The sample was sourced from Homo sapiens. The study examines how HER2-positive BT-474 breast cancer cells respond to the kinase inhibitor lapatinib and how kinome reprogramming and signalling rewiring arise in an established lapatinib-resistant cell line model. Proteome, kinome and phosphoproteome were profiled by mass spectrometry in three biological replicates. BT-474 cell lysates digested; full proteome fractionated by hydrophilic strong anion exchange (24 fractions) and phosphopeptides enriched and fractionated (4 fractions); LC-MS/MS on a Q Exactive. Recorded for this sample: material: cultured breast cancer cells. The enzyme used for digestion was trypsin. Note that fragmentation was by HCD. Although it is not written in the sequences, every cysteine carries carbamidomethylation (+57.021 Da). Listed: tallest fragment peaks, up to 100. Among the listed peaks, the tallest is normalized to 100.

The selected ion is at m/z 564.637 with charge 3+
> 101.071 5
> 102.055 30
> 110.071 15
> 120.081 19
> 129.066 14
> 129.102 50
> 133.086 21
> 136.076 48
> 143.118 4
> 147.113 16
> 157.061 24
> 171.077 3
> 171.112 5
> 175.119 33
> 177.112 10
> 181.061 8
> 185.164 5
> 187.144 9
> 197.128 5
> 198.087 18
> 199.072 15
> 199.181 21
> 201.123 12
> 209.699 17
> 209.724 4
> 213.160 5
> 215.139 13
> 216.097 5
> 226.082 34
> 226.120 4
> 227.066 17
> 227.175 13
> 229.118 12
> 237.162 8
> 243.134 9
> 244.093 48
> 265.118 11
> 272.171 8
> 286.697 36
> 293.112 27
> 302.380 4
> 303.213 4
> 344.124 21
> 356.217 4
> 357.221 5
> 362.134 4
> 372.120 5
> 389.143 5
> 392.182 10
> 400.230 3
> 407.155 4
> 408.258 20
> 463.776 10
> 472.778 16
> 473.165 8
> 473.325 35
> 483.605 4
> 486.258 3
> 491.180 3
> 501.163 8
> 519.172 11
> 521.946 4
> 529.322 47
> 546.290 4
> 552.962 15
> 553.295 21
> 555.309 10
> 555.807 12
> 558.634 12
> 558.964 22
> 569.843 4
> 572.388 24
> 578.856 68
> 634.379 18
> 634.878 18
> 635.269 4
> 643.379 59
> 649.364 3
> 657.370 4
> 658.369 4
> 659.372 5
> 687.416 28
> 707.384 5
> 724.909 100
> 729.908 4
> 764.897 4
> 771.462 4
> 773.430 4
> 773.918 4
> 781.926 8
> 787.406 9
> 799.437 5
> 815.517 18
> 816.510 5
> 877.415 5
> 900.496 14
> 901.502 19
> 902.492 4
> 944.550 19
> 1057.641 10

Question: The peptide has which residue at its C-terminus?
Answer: It is arginine (R).

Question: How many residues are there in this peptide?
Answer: Peptide length = 14 residues.

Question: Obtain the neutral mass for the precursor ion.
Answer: Neutral mass = 3 × (m/z − 1.00728) = 1690.889 Da.

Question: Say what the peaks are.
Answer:
| m/z | ion |
|---|---|
| 102.055 | a1 |
| 136.076 | imm Y |
| 143.118 | GL-28 internal |
| 171.112 | GL internal |
| 175.119 | y1 |
| 185.164 | VL-28 internal |
| 201.123 | EV-28 internal |
| 213.160 | VL internal |
| 215.139 | LE-28 internal |
| 216.097 | a2 |
| 226.082 | b2-18 |
| 227.066 | b2-17 |
| 229.118 | EV internal |
| 237.162 | y4^2 |
| 243.134 | LE internal |
| 244.093 | b2 |
| 265.118 | YE-28 internal |
| 286.697 | y5^2 |
| 293.112 | YE internal |
| 303.213 | y2 |
| 389.143 | b3-18 |
| 392.182 | YEV internal |
| 407.155 | b3 |
| 408.258 | y7^2 |
| 463.776 | y8-18^2 |
| 472.778 | y8^2 |
| 473.325 | y4 |
| 486.258 | LEKD internal |
| 519.172 | b4-17 |
| 529.322 | y9^2 |
| 558.634 | parent-18^3 |
| 558.964 | parent-17^3 |
| 569.843 | y10-18^2 |
| 572.388 | y5 |
| 578.856 | y10^2 |
| 634.379 | y11-18^2 |
| 634.878 | y11-18^2 13C |
| 635.269 | b5 |
| 643.379 | y11^2 |
| 687.416 | y6 |
| 724.909 | y12^2 |
| 781.926 | y13^2 |
| 815.517 | y7 |
| 944.550 | y8 |
| 1057.641 | y9 |

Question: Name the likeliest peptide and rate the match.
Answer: {"(ac)-SNYEVLEKDVGLKR": "secure, 99%"}

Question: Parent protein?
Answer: Focal adhesion kinase 1 (PTK2, Q05397), residues 192 to 205.

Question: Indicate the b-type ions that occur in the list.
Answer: b2, b3 and b5.

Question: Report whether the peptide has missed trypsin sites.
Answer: 2 found, after K8 and K13.

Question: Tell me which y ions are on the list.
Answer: y1, y2, y4, y5, y6, y7, y8, y9, y10, y11, y12 and y13.